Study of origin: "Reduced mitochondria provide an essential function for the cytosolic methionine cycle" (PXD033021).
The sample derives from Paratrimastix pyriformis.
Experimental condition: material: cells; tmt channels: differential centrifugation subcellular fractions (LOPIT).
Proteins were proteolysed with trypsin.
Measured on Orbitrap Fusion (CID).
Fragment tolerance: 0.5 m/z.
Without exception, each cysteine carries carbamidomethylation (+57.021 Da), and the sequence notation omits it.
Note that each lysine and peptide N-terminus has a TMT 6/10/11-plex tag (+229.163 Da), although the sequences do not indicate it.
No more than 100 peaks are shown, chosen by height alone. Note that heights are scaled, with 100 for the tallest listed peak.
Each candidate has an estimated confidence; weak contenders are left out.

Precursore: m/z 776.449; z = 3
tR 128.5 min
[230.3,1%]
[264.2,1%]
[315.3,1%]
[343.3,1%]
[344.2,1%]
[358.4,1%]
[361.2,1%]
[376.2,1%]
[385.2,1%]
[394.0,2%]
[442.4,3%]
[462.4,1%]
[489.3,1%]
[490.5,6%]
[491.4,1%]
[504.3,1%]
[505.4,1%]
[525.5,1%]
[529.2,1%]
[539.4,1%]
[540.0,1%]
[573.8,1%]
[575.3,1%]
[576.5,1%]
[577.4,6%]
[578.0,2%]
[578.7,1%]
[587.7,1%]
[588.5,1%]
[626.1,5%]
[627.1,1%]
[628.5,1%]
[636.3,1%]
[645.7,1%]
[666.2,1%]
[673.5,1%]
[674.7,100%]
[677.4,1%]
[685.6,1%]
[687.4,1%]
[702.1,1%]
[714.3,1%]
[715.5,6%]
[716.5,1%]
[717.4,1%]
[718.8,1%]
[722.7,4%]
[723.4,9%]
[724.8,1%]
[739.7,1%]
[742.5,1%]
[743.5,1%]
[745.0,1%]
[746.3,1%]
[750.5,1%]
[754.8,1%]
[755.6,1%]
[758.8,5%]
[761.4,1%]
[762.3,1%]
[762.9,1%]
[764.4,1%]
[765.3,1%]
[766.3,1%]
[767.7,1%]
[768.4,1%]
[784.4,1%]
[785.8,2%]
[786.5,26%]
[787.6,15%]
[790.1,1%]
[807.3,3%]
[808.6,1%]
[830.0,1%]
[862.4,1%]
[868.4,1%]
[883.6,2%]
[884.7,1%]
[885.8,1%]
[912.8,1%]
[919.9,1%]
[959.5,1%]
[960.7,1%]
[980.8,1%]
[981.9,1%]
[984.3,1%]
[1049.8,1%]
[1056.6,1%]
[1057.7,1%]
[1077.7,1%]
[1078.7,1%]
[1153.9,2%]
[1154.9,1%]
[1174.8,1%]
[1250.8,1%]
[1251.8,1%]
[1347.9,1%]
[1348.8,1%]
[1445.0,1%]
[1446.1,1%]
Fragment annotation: y8^2+ (577.4) | y9^2+ (626.1) | y10^2+ (674.7) | y11^2+ (723.4) | y13^2+ (807.3) | b2 (490.5) | b4 (715.5) | b5 (786.5) | b6 (883.6) | b6^2+ (442.4) | b2 M+1 (491.4) | b4 M+1 (716.5) | b5 M+1 (787.6) | b6 M+1 (884.7)
Possible peptides:
1) LFPQAPPPPPPPTWAQK 0.99
Mods: only the fixed ones
Molecular formula: C108[13C]8H173N23[15N]2O25
Calculated monoisotopic mass: 2326.3244 Da
Intensity explained: 78%
Measured neutral mass: 2326.325 Da
Residues the ladder does not order: L1-F2, P3-Q4, P10-K17